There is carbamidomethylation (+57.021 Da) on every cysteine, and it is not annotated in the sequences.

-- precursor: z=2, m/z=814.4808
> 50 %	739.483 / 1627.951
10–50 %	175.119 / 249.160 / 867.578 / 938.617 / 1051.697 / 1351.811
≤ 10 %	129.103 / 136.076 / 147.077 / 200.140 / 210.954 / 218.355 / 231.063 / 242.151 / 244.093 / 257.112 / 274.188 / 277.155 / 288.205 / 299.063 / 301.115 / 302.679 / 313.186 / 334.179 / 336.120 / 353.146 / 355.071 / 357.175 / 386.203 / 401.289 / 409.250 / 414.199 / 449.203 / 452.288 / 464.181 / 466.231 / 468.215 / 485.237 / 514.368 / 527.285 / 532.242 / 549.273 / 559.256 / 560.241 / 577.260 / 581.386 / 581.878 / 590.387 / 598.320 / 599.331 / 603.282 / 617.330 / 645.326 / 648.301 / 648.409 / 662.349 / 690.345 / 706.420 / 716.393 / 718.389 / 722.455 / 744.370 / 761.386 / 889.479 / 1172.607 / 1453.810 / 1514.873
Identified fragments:
m/z 175.119: y(1)
m/z 288.205: y(2)
m/z 401.289: y(3)
m/z 514.368: y(4)
m/z 739.483: y(7)
m/z 867.578: y(8)
m/z 938.617: y(9)
m/z 1051.697: y(10)
m/z 590.387: y(11)²⁺
m/z 1351.811: y(13)
m/z 1514.873: y(14)
m/z 277.155: b(2)
m/z 334.179: b(3)
m/z 449.203: b(4)
m/z 577.260: b(5)
m/z 690.345: b(6)
m/z 761.386: b(7)
m/z 889.479: b(8)
m/z 722.455: y(7)-NH3
m/z 581.878: y(11)-NH3²⁺
m/z 559.256: b(5)-H2O
m/z 560.241: b(5)-NH3
m/z 249.160: a(2)
m/z 662.349: a(6)
m/z 1627.951: precursor
m/z 200.140: internal-AK
m/z 242.151: internal-QL
m/z 244.093: internal-DQ
m/z 301.115: internal-GDQ
m/z 313.186: internal-QLA
m/z 336.120: internal-YGD
m/z 357.175: internal-DQL
m/z 414.199: internal-GDQL
m/z 452.288: internal-PGAII
m/z 464.181: internal-YGDQ
m/z 136.076: imm Y
Putative IDs:
- IYGDQLAKPGAIIIR, probability 99%
Elemental formula: C75H126N20O20
Calculated mass: 1626.9457 Da
Explained intensity: 86%
Protein: Large ribosomal subunit protein bL27c (BRADI_2g59210v3, I1HUQ6)
Residues: 72-86
Precursor neutral mass: 1626.947 Da

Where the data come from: The sample was obtained from Brachypodium distachyon. Conditions of this sample: material: leaf; health: healthy; extract: co-immunoprecipitation eluate, in-gel trypsin digest. enzyme=trypsin. The spectra were recorded on Q Exactive HF. Multiply charged fragments may be listed at their singly charged m/z, since the data were charge-deconvoluted.